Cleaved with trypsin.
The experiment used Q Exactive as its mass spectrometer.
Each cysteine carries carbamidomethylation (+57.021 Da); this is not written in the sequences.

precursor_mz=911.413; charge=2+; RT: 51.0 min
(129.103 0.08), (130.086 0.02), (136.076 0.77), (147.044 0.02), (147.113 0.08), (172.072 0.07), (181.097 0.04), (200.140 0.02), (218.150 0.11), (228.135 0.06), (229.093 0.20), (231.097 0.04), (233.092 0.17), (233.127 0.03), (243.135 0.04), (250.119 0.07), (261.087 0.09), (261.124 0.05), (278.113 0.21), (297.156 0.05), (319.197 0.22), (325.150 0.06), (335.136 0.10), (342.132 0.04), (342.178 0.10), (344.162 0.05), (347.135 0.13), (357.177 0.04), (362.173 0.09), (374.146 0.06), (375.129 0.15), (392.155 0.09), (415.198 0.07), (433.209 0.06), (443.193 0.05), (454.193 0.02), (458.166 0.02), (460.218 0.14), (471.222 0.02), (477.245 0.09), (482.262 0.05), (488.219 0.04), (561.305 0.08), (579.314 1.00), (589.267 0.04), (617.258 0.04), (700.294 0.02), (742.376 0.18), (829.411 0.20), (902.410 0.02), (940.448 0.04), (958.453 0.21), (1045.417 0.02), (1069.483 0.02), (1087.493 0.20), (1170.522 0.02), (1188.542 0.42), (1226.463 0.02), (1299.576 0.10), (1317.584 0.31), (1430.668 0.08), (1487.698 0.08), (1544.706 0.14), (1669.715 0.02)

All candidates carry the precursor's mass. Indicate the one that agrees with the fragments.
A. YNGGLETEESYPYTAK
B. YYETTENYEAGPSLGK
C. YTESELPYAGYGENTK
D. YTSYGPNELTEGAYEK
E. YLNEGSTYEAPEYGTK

YNGGLETEESYPYTAK, choice A. The number of matched b and y ions is 17 for A, 1 for B, 1 for C, 1 for D and 1 for E.

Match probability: 0.99
Labelled peaks: y1-H2O 129.103, y1-NH3 130.086, imm. Y 136.076, y1 147.113, int NG 172.072, y2-H2O 200.140, y2 218.150, int GGL 228.135, int NGG 229.093, int ET 231.097, int YP-CO 233.127, int LE 243.135, a2 250.119, b2-NH3 261.087, int YP 261.124, b2 278.113, y3 319.197, b3 335.136, int NGGL 342.178, int PYT-H2O 344.162, int GGLE 357.177, int PYT 362.173, b4-H2O 374.146, b4-NH3 375.129, b4 392.155, int PYTA 433.209, y4 482.262, b5-NH3 488.219, y5-H2O 561.305, y5 579.314, b6-NH3 617.258, y6 742.376, y7 829.411, prec-H2O^2 902.410, y8-H2O 940.448, y8 958.453, y9-H2O 1069.483, y9 1087.493, y10-H2O 1170.522, y10 1188.542, y11-H2O 1299.576, y11 1317.584, y12 1430.668, y13 1487.698, y14 1544.706